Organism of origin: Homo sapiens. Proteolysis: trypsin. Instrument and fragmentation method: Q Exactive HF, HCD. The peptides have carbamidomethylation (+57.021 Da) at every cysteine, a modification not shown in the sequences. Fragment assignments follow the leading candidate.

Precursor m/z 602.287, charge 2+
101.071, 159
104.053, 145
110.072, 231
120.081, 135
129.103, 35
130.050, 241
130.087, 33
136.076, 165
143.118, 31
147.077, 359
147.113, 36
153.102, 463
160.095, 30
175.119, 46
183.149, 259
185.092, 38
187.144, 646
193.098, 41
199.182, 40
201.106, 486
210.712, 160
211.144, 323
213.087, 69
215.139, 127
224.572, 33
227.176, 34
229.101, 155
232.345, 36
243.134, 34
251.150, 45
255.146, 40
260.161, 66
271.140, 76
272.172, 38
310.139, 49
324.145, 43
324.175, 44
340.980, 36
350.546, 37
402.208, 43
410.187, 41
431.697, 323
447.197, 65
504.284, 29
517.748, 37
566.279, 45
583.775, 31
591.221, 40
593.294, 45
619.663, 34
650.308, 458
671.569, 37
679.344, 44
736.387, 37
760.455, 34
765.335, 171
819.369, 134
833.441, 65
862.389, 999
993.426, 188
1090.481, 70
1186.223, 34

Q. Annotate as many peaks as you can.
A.
104.053 imm(M)
120.081 imm(F)
175.119 y(1)
183.149 a(2)
185.092 internal PD-CO
201.106 internal PM-CO
211.144 b(2)
213.087 internal PD
229.101 internal PM
255.146 y(2)-NH3
272.172 y(2)
324.175 b(3)-H2O
431.697 y(7)++
591.221 internal PDFCA
650.308 y(5)
765.335 y(6)
862.389 y(7)
993.426 y(8)
1090.481 y(9)

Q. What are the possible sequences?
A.
* IPMPDFCAPR	very strong, 99%